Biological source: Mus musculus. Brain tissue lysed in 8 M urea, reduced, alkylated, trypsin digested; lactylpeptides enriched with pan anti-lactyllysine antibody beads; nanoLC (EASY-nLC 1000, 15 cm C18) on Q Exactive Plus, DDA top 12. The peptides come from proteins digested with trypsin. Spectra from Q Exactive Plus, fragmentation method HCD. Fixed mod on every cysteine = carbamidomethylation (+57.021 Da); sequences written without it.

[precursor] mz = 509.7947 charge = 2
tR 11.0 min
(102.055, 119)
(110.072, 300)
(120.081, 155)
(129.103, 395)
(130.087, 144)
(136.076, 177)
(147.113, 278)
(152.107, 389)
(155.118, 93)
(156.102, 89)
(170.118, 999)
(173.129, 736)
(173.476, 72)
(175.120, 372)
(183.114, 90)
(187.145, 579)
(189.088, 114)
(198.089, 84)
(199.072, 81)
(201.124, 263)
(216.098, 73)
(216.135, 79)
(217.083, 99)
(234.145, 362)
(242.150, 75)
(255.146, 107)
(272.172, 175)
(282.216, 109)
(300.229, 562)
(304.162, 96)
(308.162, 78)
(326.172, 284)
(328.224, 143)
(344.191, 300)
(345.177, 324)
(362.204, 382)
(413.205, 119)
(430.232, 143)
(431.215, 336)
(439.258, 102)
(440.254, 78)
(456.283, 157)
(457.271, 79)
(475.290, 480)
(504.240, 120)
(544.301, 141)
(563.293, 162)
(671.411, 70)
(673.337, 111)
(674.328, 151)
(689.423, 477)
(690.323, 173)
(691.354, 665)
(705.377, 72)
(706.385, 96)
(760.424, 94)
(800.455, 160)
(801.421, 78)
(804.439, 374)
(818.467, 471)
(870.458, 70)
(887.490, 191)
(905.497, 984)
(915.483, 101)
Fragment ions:
147.11,y1+
234.15,y2+
362.20,y3+
475.29,y4+
689.42,y5+
818.47,y6+
905.50,y7+
201.12,b2+
544.30,b4+
129.10,y1-H2O+
130.09,y1-NH3+
216.14,y2-H2O+
344.19,y3-H2O+
345.18,y3-NH3+
671.41,y5-H2O+
800.46,y6-H2O+
887.49,y7-H2O+
183.11,b2-H2O+
173.13,a2+
189.09,int. SE-CO
198.09,int. QS-H2O
199.07,int. SE-H2O
216.10,int. QS
217.08,int. SE
242.15,int. LQ
300.23,int. K(hib)L-CO
328.22,int. K(hib)L
413.21,int. SEK(hib)-H2O
431.22,int. SEK(hib)
456.28,int. K(hib)LQ
102.06,imm. E
Possible peptides:
1. LSEK(hib)LQSK: good, 90%
Molecular formula: C44H79N11O16
Error: +4.1 ppm
Bond coverage: 7 of 7
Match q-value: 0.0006
Order taken from the database: none